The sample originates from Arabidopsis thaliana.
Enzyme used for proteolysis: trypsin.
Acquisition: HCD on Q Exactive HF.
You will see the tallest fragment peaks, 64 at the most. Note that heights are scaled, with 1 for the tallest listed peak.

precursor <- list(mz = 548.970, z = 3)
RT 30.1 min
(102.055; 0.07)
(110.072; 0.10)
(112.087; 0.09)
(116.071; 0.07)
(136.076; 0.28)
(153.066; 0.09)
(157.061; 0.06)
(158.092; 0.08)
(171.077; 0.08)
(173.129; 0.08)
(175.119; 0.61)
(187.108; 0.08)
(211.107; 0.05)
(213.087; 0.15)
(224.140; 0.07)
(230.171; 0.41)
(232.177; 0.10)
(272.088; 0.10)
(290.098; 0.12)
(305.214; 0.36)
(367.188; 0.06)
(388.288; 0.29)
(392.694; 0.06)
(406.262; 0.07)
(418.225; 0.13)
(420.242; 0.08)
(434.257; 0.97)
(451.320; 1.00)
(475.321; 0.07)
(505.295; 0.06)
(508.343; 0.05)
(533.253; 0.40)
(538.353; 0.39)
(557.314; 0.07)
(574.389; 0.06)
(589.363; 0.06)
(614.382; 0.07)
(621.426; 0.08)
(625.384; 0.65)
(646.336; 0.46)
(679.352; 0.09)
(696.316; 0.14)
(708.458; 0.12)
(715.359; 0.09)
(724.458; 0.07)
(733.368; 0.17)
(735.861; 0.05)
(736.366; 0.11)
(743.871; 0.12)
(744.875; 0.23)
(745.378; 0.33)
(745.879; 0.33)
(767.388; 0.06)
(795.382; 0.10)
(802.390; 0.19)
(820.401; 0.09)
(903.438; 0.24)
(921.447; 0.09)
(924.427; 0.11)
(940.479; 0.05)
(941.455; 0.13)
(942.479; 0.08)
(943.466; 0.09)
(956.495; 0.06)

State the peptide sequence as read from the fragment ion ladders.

At charge 3+, a precursor m/z of 548.970 gives a neutral mass of 1643.888 Da.

y ladder from the C-terminus, baseline water + proton = 19.018:
y1 451.320: +432.302 = K(+304.21)
y2 538.353: +87.033 = S
y3 625.384: +87.031 = S
y4 724.458: +99.074 = V
From the last y ion to the intact peptide (MH+): 920.44 = unidentified residues

b ladder as read from the N-terminus, with a proton (1.007) as the base:
b1 434.257: +433.250 = E with the terminal +304.21
b3 646.336: +212.079 = a gap consistent with D + P
b4 733.368: +87.032 = S
b5 820.401: +87.033 = S
b6 921.447: +101.046 = T

What the steps support is (+304.21)-E(212.079 Da)SSTVSSK(+304.21); they leave the rest open.

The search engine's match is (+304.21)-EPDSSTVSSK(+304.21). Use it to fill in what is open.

- PD: calculated 212.080, observed 212.079
The whole peptide comes to 1643.886 Da, against 1643.888 measured.

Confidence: very strong
Matched peaks:
  102.06 E immonium
  272.09 internal DSS-H2O
  290.10 internal DSS
  305.21 cleaved tag
  406.26 a1
  434.26 b1
  451.32 y1
  538.35 y2
  625.38 y3
  646.34 b3
  715.36 b4-H2O
  724.46 y4
  733.37 b4
  802.39 b5-H2O
  820.40 b5
  903.44 b6-H2O
  921.45 b6